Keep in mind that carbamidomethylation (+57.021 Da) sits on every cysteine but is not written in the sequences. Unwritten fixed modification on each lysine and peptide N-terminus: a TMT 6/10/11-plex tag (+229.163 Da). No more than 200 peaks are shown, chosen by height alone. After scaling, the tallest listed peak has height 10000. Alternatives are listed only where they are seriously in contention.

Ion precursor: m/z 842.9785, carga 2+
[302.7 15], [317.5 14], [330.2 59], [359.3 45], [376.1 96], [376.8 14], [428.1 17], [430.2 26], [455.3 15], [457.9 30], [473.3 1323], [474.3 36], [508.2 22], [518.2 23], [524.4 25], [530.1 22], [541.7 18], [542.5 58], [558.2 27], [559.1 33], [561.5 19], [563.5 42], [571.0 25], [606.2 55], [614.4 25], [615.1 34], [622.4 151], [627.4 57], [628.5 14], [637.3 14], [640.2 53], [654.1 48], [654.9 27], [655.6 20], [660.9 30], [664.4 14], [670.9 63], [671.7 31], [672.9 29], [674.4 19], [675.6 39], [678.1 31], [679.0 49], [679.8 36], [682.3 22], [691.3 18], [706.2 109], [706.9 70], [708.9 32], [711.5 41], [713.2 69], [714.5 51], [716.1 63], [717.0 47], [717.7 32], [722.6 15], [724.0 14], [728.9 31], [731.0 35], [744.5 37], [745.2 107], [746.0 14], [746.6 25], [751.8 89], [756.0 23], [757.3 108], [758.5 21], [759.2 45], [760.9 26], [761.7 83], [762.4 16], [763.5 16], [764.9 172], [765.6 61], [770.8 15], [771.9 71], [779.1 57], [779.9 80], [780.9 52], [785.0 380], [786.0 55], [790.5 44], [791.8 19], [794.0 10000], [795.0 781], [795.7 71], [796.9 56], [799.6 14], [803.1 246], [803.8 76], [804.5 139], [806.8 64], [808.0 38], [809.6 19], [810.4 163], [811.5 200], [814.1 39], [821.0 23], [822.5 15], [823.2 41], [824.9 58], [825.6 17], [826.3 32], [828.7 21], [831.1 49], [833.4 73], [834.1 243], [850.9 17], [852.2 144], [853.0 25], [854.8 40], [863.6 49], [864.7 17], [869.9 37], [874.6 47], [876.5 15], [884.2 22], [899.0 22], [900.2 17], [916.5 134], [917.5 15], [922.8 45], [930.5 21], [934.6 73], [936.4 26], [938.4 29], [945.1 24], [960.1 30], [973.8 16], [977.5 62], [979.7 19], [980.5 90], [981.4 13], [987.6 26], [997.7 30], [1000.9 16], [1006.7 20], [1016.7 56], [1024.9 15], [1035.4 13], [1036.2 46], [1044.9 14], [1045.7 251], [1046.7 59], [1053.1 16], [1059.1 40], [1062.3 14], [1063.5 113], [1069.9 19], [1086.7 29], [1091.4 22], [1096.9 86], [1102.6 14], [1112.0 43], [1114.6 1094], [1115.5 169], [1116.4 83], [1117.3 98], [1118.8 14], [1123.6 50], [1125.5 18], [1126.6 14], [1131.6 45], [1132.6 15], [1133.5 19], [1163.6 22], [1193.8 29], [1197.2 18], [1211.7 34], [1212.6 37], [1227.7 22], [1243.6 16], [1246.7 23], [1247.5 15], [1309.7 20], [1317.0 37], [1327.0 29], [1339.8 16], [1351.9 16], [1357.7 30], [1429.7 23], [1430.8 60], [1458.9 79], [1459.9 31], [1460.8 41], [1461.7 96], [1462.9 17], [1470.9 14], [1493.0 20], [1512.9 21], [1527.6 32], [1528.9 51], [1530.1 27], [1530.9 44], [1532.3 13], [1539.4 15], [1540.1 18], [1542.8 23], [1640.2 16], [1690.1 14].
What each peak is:
m/z 473.3: y(2)
m/z 474.3: y(2) M+1
m/z 794.0: precursor-H3PO4^2
m/z 834.1: precursor-H2O^2
m/z 1045.7: b(5)
m/z 1046.7: b(5) M+1
m/z 1114.6: b(6)-H3PO4
m/z 1115.5: b(6)-H3PO4 M+1
Candidates, best first:
1. EVTKES(ph)PK (90%)
Molecular formula: C63[13C]12H129N13[15N]3O24P; Theoretical neutral mass: 1683.9417 Da; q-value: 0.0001; Protein: Neurofilament medium polypeptide (Nefm, P08553); Protein positions: 640-647; Protein's organism: Mus musculus; Observed mass: 1683.942 Da

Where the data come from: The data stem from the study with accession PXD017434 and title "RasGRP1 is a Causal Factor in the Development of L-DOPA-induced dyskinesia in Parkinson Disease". The specimen is from Mus musculus. The sample: material: striatum; treatment: L-DOPA; extract: phosphopeptide enrichment (Fe-NTA). Digested with trypsin. Peptides were fragmented with CID and the spectra were recorded on Orbitrap Fusion. The fragment scans are low resolution (about ±0.5 m/z).